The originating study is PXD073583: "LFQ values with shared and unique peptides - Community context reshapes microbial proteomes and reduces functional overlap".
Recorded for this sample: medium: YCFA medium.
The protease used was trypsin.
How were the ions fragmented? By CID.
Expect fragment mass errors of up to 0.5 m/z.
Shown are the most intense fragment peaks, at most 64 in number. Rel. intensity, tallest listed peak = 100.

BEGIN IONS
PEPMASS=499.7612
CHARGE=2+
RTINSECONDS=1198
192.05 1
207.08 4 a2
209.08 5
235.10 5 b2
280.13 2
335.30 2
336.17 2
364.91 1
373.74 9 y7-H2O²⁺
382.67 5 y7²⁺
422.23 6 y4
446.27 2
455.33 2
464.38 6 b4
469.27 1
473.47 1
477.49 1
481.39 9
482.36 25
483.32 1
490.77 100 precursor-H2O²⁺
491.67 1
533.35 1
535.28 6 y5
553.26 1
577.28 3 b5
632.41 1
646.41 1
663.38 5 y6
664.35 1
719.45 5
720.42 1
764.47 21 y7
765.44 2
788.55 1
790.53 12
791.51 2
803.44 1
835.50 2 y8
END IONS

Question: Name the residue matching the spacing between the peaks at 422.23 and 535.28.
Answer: It works out to 113.05, which fits leucine or isoleucine (L/I) (residue mass 113.08).

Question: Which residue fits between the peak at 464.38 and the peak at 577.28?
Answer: The two peaks differ by 112.90; this matches leucine or isoleucine (L/I), residue mass 113.08.

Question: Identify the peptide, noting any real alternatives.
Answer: YATQISTSK
Probability: 0.99
Alternatives: none found

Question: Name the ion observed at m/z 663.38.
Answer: The m/z 663.38 peak is y6, meaning the last 6 residues (QISTSK), charge 1+.